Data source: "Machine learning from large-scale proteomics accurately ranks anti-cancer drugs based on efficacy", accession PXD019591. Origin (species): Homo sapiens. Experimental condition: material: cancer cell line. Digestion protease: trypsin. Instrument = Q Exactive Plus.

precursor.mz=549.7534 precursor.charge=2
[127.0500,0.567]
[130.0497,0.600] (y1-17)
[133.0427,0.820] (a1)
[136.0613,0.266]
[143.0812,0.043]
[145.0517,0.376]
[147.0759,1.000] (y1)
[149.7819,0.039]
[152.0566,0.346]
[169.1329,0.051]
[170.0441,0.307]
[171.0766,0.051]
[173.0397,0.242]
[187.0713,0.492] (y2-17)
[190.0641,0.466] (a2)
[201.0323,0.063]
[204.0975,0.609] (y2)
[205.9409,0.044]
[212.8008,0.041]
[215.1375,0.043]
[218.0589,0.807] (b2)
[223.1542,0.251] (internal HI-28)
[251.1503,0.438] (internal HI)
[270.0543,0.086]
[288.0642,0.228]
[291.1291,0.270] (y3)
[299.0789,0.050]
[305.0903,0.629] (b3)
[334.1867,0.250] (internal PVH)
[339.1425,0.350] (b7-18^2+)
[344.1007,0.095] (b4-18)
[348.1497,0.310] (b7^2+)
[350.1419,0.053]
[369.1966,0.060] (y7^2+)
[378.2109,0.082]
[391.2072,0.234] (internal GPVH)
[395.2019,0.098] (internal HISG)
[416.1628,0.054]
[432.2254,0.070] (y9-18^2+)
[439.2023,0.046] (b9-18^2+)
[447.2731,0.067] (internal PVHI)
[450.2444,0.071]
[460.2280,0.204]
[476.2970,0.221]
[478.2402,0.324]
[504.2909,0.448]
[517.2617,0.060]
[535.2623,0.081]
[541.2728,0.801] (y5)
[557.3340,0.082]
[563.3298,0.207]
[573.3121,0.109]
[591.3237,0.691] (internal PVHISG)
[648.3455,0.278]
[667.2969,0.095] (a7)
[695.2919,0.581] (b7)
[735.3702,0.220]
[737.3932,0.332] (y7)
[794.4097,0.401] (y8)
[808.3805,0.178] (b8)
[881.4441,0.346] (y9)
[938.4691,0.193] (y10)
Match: C[Carbamidomethyl]GSGPVHISGQ (confidence 99%)
PTMs: carbamidomethylation on C1 | Molecular formula: C44H71N15O16S | Calculated monoisotopic mass: 1097.4924 Da | Mass error: -0.1 ppm | Explained intensity: 68% | Species: Homo sapiens | Observed mass: 1097.492 Da